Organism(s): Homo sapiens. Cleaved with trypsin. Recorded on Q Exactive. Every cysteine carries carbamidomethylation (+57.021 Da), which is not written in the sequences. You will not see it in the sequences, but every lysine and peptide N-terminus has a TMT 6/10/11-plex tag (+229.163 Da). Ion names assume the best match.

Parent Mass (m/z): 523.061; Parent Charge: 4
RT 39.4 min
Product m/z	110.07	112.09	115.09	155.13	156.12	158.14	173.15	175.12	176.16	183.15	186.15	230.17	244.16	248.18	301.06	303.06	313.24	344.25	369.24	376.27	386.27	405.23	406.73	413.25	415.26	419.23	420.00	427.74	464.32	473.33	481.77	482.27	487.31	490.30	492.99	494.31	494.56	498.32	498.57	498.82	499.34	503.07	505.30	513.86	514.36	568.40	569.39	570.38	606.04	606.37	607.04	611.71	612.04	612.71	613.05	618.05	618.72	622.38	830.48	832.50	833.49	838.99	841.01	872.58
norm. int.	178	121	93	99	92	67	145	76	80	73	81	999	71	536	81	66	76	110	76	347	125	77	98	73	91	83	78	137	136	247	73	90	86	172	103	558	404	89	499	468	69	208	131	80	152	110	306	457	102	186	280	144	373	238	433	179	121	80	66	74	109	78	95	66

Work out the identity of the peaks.
376.27 (y1), 473.33 (y2), 570.38 (y3), 464.32 (y4^2+), 569.39 (y6^2+), 386.27 (b1), 427.74 (b6-H3PO4^2+), 498.57 (parent-H3PO4^4+), 112.09 (R-NH3 immonium), 230.17 (whole tag), 498.82 (parent-H3PO4^4+ isotope)

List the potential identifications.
{"RES(+79.97)GGRPIKPPK": "99%"}

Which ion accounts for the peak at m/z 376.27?
m/z 376.27, ion y1, the last residue (K), charge 1+.

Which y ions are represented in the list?
y1, y2, y3, y4 and y6.